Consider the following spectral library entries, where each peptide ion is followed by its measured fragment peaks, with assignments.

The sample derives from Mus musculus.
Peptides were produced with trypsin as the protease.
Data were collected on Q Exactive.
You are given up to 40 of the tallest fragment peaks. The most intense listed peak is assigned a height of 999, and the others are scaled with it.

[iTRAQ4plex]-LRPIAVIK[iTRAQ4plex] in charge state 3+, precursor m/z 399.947
110.071,93
120.081,192
136.076,422
145.108,176 <whole tag>
147.113,78
154.047,142
156.053,186
158.092,120
166.086,103
175.119,257
183.149,138
207.113,387
235.108,109
253.166,175
255.145,267
282.181,77 <internal PIA>
290.208,108
291.215,999 <y1>
298.722,546
312.718,119 <b4(2+)>
334.240,256
348.238,166 <b5(2+)>
397.268,426 <b2-NH3>
404.299,697 <y2>
414.294,101 <b2>
416.225,91
503.367,150 <y3>
527.367,167
574.405,177 <y4>
579.410,82
596.436,104 <a4>
607.405,214 <b4-NH3>
624.431,85 <b4>
653.341,414
667.474,229 <a5>
678.442,145 <b5-NH3>
695.469,292 <b5>
766.542,205 <a6>
794.537,100 <b6>
909.624,78
Conf.: 99%

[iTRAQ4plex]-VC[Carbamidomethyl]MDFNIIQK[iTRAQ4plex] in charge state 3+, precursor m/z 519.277
110.071,113
120.081,363 <imm(F)>
136.076,108
145.108,317 <whole tag>
149.045,181
159.092,79
175.119,183
228.182,75
230.198,74
258.193,153
260.136,102
276.166,63
281.051,433
291.215,999 <y1>
299.061,374
326.966,73
341.017,60
344.976,141
372.133,102
388.231,219
401.263,165 <y2-H2O>
402.246,401 <y2-NH3>
404.209,121 <b2>
404.299,248
415.037,145
419.274,217 <y2>
438.283,104
486.305,267
532.358,270 <y3>
535.249,81 <b3>
551.368,480
554.340,59
650.276,539 <b4>
666.396,231
705.900,90
706.392,61
779.479,128
797.346,161 <b5>
892.569,222
911.388,326 <b6>
Conf.: 99%

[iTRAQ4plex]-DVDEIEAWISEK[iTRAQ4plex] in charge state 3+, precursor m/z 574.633
102.055,108 <imm(E)>
110.071,55
120.081,198
130.065,82
136.076,94
145.108,142 <whole tag>
159.092,923 <imm(W)>
166.086,97
171.121,347
175.119,142
187.087,102
234.153,412
258.123,80 <internal AW>
260.136,94 <b1>
272.175,68
291.215,577 <y1>
326.183,55
357.261,93
359.204,77 <b2>
374.157,53
402.247,123 <y2-H2O>
420.258,214 <y2>
428.758,148
456.330,86
474.232,488 <b3>
485.322,83
486.300,56
507.289,999 <y3>
521.305,54
557.311,65
603.275,777 <b4>
613.380,164
620.374,418 <y4>
716.358,382 <b5>
806.453,90 <y5>
845.401,510 <b6>
856.510,86
890.489,135
916.439,394 <b7>
1003.570,142
Conf.: 99%

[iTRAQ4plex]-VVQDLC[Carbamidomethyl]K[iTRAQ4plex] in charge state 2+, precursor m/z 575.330
110.071,139
133.043,71 <imm(C(cam))>
136.076,75
145.108,999 <whole tag>
175.119,252
216.146,89
216.182,335 <a1>
228.182,105
232.141,106
244.177,638 <b1>
291.215,667 <y1>
329.230,74
333.188,173
343.161,85 <internal VQD>
343.246,150 <b2>
348.237,102
357.262,101
378.247,236
414.283,77
416.261,73
443.315,89 <a3>
448.213,86
451.246,560 <y2>
471.304,119 <b3>
558.342,98
564.330,653 <y3>
586.332,318 <b4>
627.321,85
675.342,83
679.357,430 <y4>
699.420,72 <b5>
789.403,72 <y5-H2O>
790.389,224 <y5-NH3>
805.453,86
807.416,295 <y5>
905.460,173
906.482,625 <y6>
1004.521,203
1005.553,626
1036.449,110
Conf.: 99%

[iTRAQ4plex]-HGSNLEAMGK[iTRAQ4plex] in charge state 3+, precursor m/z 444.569
102.055,83 <imm(E)>
110.071,274 <imm(H)>
145.108,438 <whole tag>
149.045,250
158.092,107
163.119,223
175.119,412
188.151,181
228.182,87
244.177,90
255.145,95
258.193,91
260.136,330
288.203,276
291.215,855 <y1>
301.200,94
324.986,131
331.173,96 <y5-H2O(2+)>
341.018,756
348.236,379 <y2>
359.028,716
373.221,262
402.247,127
416.227,129
417.246,153
420.257,109
472.287,105
475.299,90
479.277,136 <y3>
515.304,89
516.329,181
517.311,999
540.265,307 <b4>
550.313,116 <y4>
629.325,564
632.338,92
705.391,91
743.403,149
744.434,85
745.427,201
Conf.: 99%